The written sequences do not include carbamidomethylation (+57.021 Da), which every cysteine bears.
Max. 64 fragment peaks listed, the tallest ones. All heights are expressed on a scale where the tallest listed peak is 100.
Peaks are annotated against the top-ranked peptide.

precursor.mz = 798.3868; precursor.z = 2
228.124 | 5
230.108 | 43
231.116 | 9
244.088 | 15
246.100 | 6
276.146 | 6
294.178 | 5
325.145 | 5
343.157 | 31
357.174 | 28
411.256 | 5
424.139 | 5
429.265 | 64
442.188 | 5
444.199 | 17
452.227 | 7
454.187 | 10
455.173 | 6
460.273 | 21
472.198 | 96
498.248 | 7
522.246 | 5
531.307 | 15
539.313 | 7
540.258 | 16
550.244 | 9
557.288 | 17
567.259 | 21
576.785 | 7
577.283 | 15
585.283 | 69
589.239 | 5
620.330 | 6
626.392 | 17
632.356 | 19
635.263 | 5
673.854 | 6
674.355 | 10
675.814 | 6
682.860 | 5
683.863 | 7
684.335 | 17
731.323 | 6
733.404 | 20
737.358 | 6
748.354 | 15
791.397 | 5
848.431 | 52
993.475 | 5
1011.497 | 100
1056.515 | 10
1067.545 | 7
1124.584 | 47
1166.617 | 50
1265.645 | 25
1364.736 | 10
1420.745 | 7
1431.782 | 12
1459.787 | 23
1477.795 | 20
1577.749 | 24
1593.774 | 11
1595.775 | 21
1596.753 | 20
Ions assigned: [(460.273, "y4"), (531.307, "y5"), (632.356, "y6"), (733.404, "y7"), (848.431, "y8"), (1011.497, "y9"), (1124.584, "y10"), (684.335, "y12++"), (343.157, "b3"), (472.198, "b4"), (585.283, "b5"), (748.354, "b6"), (993.475, "y9-H2O"), (675.814, "y12-NH3++"), (325.145, "b3-H2O"), (454.187, "b4-H2O"), (455.173, "b4-NH3"), (731.323, "b6-NH3"), (557.288, "a5"), (1595.775, "p"), (357.174, "int LNE")]
Rank 1: DLNELYDTTAALEK
Conf.: uncertain, 50%
Could also be: DINELYDTTAAIEK [uncertain, 50%]
Leucine and isoleucine cannot be told apart here.
Measured neutral mass: 1594.759 Da

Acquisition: Enzymatic digestion was performed using trypsin.